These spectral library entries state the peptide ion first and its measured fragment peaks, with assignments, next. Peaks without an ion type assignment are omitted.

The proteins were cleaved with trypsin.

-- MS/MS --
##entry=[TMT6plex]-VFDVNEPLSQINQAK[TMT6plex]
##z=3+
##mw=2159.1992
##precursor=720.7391
m/z (Th)	Intensity %	annotation
1030.544	4	b_7
1017.582	7	y_7
933.486	100	b_6
916.460	8	b_6-NH3
913.528	6	y_6-NH3
905.492	17	a_6
804.445	55	b_5
802.496	24	y_5
785.467	4	y_5-NH3
776.449	5	a_5
690.406	51	b_4
689.413	69	y_4
672.389	12	b_4-H2O
591.333	75	b_3
575.370	24	y_3
558.345	12	y_3-NH3
557.359	4	y_3-H2O
476.306	16	b_2
447.312	61	y_2
426.235	9	int(PLSQ)
376.275	82	y_1
329.238	22	b_1
329.182	5	int(LSQ)
311.171	4	int(LSQ-H2O)
301.243	11	a_1
298.175	11	int(PLS)
280.165	12	int(PLS-H2O)
244.093	11	int(NE)
243.108	6	int(NQ)
230.170	60	intact tag
226.082	13	int(NE-H2O)
216.098	18	int(SQ)
211.144	20	int(PL)
201.123	5	int(LS)
183.149	27	int(PL-CO)
173.128	4	int(LS-CO)
120.081	17	imm. F
Chance of being right: 99%

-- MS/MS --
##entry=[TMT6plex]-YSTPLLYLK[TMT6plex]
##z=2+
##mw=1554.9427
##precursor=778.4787
m/z (Th)	Intensity %	annotation
1180.676	3	b_8
1163.716	6	y_8
1076.682	4	y_7
1067.597	7	b_7
1039.602	2	a_7
975.641	22	y_6
904.530	16	b_6
878.587	2	y_5
876.536	4	a_6
791.448	19	b_5
765.505	15	y_4
763.454	9	a_5
652.420	24	y_3
581.312	26	b_3
563.301	9	b_3-H2O
553.318	14	a_3
489.359	23	y_2
487.290	3	int(PLLY)
480.265	26	b_2
462.252	2	b_2-H2O
452.269	7	a_2
393.232	23	b_1
376.275	46	y_1
365.237	16	a_1
324.227	7	int(PLL)
230.170	100	intact tag
211.144	8	int(PL)
183.149	4	int(PL-CO)
136.075	10	imm. Y
Chance of being right: 99%